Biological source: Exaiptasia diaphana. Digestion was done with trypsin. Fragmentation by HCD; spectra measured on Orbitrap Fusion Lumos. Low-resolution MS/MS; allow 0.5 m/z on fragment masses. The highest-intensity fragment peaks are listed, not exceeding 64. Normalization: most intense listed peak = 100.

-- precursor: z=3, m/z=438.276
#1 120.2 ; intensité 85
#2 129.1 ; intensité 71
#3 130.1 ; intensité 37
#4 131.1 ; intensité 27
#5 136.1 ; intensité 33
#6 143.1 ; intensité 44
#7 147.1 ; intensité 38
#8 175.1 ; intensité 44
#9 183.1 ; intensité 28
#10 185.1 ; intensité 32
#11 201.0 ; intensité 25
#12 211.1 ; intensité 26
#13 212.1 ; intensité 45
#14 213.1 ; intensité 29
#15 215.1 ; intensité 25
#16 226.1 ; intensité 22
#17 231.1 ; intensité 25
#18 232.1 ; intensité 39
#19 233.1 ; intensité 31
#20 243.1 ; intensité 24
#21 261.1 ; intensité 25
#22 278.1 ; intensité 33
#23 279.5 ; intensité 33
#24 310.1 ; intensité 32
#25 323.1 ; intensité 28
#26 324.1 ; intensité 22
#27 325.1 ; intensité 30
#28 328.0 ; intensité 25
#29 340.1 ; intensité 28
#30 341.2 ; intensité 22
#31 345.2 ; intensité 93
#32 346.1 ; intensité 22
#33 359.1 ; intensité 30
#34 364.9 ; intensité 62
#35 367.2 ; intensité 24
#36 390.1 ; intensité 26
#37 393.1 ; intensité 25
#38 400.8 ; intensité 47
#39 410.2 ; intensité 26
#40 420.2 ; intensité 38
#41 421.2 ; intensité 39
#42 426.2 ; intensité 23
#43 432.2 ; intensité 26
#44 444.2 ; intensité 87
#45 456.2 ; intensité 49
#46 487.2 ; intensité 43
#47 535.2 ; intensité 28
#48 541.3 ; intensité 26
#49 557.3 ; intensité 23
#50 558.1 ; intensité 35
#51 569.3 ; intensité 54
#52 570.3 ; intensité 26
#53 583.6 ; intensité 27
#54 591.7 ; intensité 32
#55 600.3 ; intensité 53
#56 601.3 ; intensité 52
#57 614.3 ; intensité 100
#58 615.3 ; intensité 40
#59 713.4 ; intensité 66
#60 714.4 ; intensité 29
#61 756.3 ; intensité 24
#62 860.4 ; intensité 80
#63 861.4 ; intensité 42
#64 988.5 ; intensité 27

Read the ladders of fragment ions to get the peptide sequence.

Given a precursor m/z of 438.276 and a charge of 3+, the neutral mass equals 1311.806 Da.

From a start of water plus a proton (19.018), the y ions read from the C-terminal end:
y1 175.1: +156.1 = R
y2 232.1: +57.0 = G
y3 345.2: +113.1 = L/I
y4 444.2: +99.0 = V
y5 557.3: +113.1 = L/I
y6 614.3: +57.0 = G
y7 713.4: +99.1 = V
y8 860.4: +147.0 = F
y9 988.5: +128.1 = K/Q
How far from the last y ion to MH+? 324.3 = an unread stretch

Start at 1.007 (a proton) and follow the b series from the N-terminus:
b2 211.1: +210.1 = a gap that could be L/I + P
b3 325.1: +114.0 = N
b 756.3: +431.2 = an unread stretch

From these steps alone: <gap 210.1>N(K/Q)FVGLVLGR. Each L may be isoleucine.

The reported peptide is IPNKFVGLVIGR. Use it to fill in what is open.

210.1: IP, 210.137 by calculation
Total: 1311.803 Da calculated, 1311.806 Da from the precursor.

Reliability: high, 99%
Labelled peaks: y(1) = 175.1, y(2) = 232.1, y(3) = 345.2, y(4) = 444.2, y(5) = 557.3, y(6) = 614.3, y(7) = 713.4, y(8) = 860.4, y(9) = 988.5, y(11)³⁺ = 400.8, b(2) = 211.1, b(3) = 325.1, b(7) = 756.3, b(10)²⁺ = 541.3, y(2)-NH3 = 215.1, a(2) = 183.1, y(4)-H2O or b(8)-H2O²⁺ = 426.2, b(5) or y(11)²⁺ = 600.3, p-H2O³⁺ = 432.2, F immonium = 120.2, y(6) iso1 = 615.3, y(7) iso1 = 714.4, y(8) iso1 = 861.4